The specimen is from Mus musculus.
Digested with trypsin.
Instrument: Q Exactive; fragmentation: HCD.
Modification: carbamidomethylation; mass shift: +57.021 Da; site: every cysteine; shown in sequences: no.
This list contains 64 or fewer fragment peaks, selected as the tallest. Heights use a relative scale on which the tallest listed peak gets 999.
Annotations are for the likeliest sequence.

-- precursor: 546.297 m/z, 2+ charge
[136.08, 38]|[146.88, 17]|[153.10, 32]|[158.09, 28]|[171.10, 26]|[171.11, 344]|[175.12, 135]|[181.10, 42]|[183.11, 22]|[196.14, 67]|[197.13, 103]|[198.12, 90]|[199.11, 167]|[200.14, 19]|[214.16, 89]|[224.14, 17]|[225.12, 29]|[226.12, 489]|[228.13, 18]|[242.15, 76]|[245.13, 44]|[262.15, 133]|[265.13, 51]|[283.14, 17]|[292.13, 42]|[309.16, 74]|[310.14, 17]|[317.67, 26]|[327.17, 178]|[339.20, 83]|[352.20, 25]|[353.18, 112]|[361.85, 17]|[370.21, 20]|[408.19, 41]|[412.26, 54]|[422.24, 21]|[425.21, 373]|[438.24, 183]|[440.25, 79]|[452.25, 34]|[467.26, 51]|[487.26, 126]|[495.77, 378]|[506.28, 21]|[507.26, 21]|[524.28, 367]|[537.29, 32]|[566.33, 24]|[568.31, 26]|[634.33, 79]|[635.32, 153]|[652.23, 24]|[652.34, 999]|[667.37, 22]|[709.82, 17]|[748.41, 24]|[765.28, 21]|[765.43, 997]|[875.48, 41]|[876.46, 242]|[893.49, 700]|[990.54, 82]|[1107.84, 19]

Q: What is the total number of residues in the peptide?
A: The peptide has 9 residues.

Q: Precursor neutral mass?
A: (m/z − 1.00728) × 2 = 1090.579 Da.

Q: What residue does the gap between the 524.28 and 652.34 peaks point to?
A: The residue matching the gap of 128.06 is glutamine (Q), residue mass 128.06.

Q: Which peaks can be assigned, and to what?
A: 175.12: y1 +R, 262.15: y2 +S, 425.21: y3 +Y, 524.28: y4 +V, 652.34: y5 +Q, 765.43: y6 +I, 893.49: y7 +Q, 990.54: y8 +P, 495.77: y8²⁺, 199.11: b2 +TP, 327.17: b3 +Q, 440.25: b4 +I, 568.31: b5 +Q, 667.37: b6 +V, 158.09: y1-NH3, 245.13: y2-NH3, 408.19: y3-NH3, 506.28: y4-H2O, 634.33: y5-H2O, 635.32: y5-NH3, 317.67: y5-H2O²⁺, 875.48: y7-H2O, 876.46: y7-NH3, 438.24: y7-H2O²⁺, 487.26: y8-NH3²⁺, 181.10: b2-H2O, 309.16: b3-H2O, 310.14: b3-NH3, 422.24: b4-H2O, 171.11: a2, 412.26: a4, 537.29: precursor-H2O²⁺, 198.12: internal-PQ-CO, 200.14: internal-QV-CO, 214.16: internal-QI-CO, 226.12: internal-PQ, 228.13: internal-QV, 242.15: internal-QI, 339.20: internal-PQI, 370.21: internal-QIQ, 467.26: internal-PQIQ, 566.33: internal-PQIQV, 136.08: Imm-Y

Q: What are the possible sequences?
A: TPQIQVYSR
Estimated probability: 99%

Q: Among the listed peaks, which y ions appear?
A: y1, y2, y3, y4, y5, y6, y7 and y8.

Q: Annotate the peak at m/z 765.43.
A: m/z 765.43 is assigned as y6, that is, the last 6 residues (IQVYSR), charge 1+.

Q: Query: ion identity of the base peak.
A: What appears at m/z 652.34 is y5, namely the last 5 residues (QVYSR), charge 1+.

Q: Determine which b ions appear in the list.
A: b2, b3, b4, b5 and b6.